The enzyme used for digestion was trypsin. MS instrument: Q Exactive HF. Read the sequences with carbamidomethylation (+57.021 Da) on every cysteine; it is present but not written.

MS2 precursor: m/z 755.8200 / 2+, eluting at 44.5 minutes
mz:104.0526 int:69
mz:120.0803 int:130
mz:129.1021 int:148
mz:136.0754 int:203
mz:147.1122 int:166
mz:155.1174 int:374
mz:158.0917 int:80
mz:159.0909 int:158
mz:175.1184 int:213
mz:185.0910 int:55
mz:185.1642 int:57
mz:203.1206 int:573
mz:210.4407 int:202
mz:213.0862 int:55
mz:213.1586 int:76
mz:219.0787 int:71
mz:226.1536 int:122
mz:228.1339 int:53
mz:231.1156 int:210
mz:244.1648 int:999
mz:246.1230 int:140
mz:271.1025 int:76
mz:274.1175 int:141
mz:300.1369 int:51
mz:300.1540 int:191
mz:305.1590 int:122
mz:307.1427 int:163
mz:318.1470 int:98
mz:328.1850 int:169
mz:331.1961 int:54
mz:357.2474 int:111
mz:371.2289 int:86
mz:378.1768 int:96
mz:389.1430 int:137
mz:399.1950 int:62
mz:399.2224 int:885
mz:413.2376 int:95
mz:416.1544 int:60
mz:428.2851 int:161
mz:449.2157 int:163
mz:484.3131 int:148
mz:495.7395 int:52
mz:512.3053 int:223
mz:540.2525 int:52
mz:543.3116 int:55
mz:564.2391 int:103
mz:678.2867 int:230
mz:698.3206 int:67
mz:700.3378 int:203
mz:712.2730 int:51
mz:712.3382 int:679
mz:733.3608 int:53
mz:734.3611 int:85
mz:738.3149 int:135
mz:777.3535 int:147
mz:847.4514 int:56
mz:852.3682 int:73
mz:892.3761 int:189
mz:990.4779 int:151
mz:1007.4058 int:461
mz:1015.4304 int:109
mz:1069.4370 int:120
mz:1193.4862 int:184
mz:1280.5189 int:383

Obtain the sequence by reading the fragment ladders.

The neutral mass calculated from the precursor m/z 755.8200 and charge 2+ is 1509.625 Da.

y series (read from the C-terminus; start 19.018, water plus a proton):
y1 147.1122: +128.0944 = K
y2 307.1427: +160.0305 = C(+57.02)
y3 378.1768: +71.0341 = A
y4 449.2157: +71.0389 = A
y5 564.2391: +115.0234 = D
y6 678.2867: +114.0476 = N
y7 777.3535: +99.0668 = V
y8 892.3761: +115.0226 = D
y9 1007.4058: +115.0297 = D
y10 1193.4862: +186.0804 = W
y11 1280.5189: +87.0327 = S
Last y ion to whole peptide (MH+): 230.11 = maybe M + V; order not shown

b series, read from the N-terminus, starting from a proton (1.007):
b2 231.1156: +230.1083 = maybe E + T, or M + V; order not shown
b3 318.1470: +87.0314 = S

Together the steps give <gap 230.1083>SWDDVNDAACK, with each open stretch written as its mass.

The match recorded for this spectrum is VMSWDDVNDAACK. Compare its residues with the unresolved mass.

230.1083 Da is VM, whose residues add up to 230.109.
Calculated mass 1509.623 Da; observed 1509.625 Da.

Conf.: almost certain, 99%
Marked peaks: imm M = 104.0526 | y1-18 = 129.1021 | y1 = 147.1122 | imm W = 159.0909 | a2 = 203.1206 | b2 = 231.1156 | b3-18 = 300.1369 | y2 = 307.1427 | b3 = 318.1470 | y3 = 378.1768 | internal-SWD = 389.1430 | y4 = 449.2157 | y5 = 564.2391 | y6 = 678.2867 | y7 = 777.3535 | y8 = 892.3761 | y9 = 1007.4058 | y10 = 1193.4862 | y11 = 1280.5189